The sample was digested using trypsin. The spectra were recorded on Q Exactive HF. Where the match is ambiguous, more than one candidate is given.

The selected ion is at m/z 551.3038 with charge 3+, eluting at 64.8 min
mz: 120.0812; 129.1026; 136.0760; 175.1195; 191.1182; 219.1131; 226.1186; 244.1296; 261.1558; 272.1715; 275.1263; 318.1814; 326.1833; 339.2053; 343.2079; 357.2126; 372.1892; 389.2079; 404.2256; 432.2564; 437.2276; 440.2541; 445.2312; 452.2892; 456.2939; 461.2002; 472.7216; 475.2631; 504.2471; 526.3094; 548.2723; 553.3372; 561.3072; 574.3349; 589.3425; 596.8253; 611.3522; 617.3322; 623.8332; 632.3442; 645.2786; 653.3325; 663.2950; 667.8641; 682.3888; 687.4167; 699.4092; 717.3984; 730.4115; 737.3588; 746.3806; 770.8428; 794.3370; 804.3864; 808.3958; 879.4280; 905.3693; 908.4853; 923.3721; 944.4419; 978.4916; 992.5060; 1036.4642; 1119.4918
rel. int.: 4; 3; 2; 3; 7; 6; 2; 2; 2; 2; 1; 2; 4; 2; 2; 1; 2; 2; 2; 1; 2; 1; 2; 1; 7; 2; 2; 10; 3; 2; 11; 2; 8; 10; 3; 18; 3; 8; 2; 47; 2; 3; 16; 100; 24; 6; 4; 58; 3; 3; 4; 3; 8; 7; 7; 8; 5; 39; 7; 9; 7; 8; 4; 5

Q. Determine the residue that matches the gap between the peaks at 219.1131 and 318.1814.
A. The distance between the peaks is 99.0683, which fits the residue mass of valine (V), 99.0684.

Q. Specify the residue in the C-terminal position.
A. Residue: arginine (R).

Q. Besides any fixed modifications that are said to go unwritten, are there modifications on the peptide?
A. No reportable modification.

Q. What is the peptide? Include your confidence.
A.
#1 AFVAAAGRPEPELPAR	secure, 99%

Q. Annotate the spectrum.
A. y13++ at 667.8641; y14++ at 717.3984; y12++ at 632.3442; y8 at 908.4853; y6 at 682.3888; y11++ at 596.8253; y10++ at 561.3072; y4 at 456.2939; a2 at 191.1182; b2 at 219.1131; immonium F at 120.0812; y3-NH3 at 326.1833; y1 at 175.1195; y3 at 343.2079; b3 at 318.1814; y12-NH3++ at 623.8332
Probably mixed in: IDKLM[+15.9949]IEMDGTENK, 3+, precursor 551.60. Ions: y2 at 261.1558; b3 at 357.2126; y5 at 548.2723; b5 at 617.3322; y6 at 663.2950; y7 at 794.3370; y8 at 923.3721; y9 at 1036.4642